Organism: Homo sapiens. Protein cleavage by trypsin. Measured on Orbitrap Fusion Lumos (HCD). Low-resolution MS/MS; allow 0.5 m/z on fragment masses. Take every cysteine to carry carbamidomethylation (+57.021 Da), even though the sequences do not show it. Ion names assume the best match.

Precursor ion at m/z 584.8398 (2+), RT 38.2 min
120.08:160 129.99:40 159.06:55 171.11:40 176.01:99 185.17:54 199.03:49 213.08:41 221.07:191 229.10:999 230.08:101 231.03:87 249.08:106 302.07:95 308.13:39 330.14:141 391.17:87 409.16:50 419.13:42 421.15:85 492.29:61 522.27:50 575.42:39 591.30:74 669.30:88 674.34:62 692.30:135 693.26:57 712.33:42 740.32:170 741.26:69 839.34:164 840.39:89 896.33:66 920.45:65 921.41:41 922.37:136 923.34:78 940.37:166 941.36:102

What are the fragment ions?
229.10: y2, 330.14: y3, 920.45: y9, 249.08: b2, 419.13: b4, 669.30: b6, 740.32: b7, 839.34: b8, 940.37: b9, 302.07: b3-H2O, 922.37: b9-H2O, 221.07: a2, 391.17: a4, 712.33: a7, 741.26: b7 iso1, 840.39: b8 iso1, 921.41: y9 iso1, 923.34: b9-H2O iso1, 941.36: b9 iso1

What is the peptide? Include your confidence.
1) FTAVIHAVTPL | secure, 99%

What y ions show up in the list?
y2, y3 and y9.